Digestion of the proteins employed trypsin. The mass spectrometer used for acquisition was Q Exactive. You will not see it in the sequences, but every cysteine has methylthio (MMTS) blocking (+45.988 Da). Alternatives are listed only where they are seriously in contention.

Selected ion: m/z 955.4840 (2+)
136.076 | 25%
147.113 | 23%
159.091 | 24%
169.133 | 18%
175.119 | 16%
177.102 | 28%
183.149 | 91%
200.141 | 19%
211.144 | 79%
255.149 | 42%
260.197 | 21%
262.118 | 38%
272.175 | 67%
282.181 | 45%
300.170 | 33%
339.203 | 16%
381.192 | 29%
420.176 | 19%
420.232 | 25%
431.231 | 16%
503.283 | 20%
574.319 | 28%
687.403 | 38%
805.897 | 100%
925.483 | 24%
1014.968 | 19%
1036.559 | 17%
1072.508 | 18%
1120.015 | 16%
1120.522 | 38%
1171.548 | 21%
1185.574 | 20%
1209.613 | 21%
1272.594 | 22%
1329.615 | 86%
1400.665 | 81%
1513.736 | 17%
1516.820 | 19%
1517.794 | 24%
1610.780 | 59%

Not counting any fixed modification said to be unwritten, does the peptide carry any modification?
No modifications to list.

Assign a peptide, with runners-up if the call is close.
WLPLAGSCSYVLAQDLK (prob. 99%)

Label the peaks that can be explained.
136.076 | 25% [immonium Y]
147.113 | 23% [y_1]
159.091 | 24% [immonium W]
169.133 | 18% [n/a]
175.119 | 16% [n/a]
177.102 | 28% [n/a]
183.149 | 91% [internal LP-CO]
200.141 | 19% [n/a]
211.144 | 79% [internal LP]
255.149 | 42% [n/a]
260.197 | 21% [y_2]
262.118 | 38% [n/a]
272.175 | 67% [a_2]
282.181 | 45% [internal PLA]
300.170 | 33% [b_2]
339.203 | 16% [internal PLAG]
381.192 | 29% [n/a]
420.176 | 19% [n/a]
420.232 | 25% [n/a]
431.231 | 16% [n/a]
503.283 | 20% [y_4]
574.319 | 28% [y_5]
687.403 | 38% [y_6]
805.897 | 100% [y_15++]
925.483 | 24% [n/a]
1014.968 | 19% [n/a]
1036.559 | 17% [y_9]
1072.508 | 18% [n/a]
1120.015 | 16% [n/a]
1120.522 | 38% [n/a]
1171.548 | 21% [n/a]
1185.574 | 20% [y_10]
1209.613 | 21% [n/a]
1272.594 | 22% [y_11]
1329.615 | 86% [y_12]
1400.665 | 81% [y_13]
1513.736 | 17% [y_14]
1516.820 | 19% [n/a]
1517.794 | 24% [n/a]
1610.780 | 59% [y_15]

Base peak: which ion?
For m/z 805.897, the assignment is y_15++: the last 15 residues (PLAGSCSYVLAQDLK), charge 2+.

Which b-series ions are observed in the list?
b2.

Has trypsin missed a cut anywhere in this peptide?
Missed sites: 0.

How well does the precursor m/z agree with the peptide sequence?
The m/z calculates to 955.4812, so the error is +3.0 ppm.